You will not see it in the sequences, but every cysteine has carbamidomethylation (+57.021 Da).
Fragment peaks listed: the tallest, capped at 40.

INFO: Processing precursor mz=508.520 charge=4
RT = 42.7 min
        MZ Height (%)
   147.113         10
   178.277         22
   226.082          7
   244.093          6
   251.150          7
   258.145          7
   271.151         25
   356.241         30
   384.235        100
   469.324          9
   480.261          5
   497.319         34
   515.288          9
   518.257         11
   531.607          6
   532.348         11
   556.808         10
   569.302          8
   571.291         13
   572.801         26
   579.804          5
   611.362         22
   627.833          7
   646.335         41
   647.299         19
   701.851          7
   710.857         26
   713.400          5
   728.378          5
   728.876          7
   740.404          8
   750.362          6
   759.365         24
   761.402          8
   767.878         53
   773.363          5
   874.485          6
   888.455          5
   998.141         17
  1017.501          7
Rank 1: RNLLNEFDRIIENQEK
ID confidence: 0.99
Also possible: none
Mods: none; Formula: C87H143N27O29; Bonds covered: 11 of 15; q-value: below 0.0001; Neutral mass: 2030.051 Da; Stretches of unproven order: R1-N2, N13-E15
Fragment annotation: [(384.235, "b3"), (767.878, "y12++"), (646.335, "y10++"), (497.319, "b4"), (356.241, "a3"), (710.857, "y11++"), (572.801, "y9++"), (271.151, "b2"), (759.365, "y12-NH3++"), (611.362, "b5"), (647.299, "y5"), (571.291, "b9-NH3++"), (518.257, "y4"), (147.113, "y1"), (515.288, "y8++"), (469.324, "a4"), (740.404, "b6"), (627.833, "b10-NH3++"), (226.082, "internal NE-H2O"), (258.145, "y2-H2O"), (701.851, "y11-H2O++"), (244.093, "internal NE"), (579.804, "b9++")]

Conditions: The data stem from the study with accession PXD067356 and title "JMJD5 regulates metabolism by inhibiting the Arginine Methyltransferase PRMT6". The study covers Homo sapiens and Mus musculus. Sample conditions: genotype: JMJD5 catalytically dead mutant. Proteins were subjected to digestion with trypsin. Run on Orbitrap Fusion Lumos, fragmented with HCD.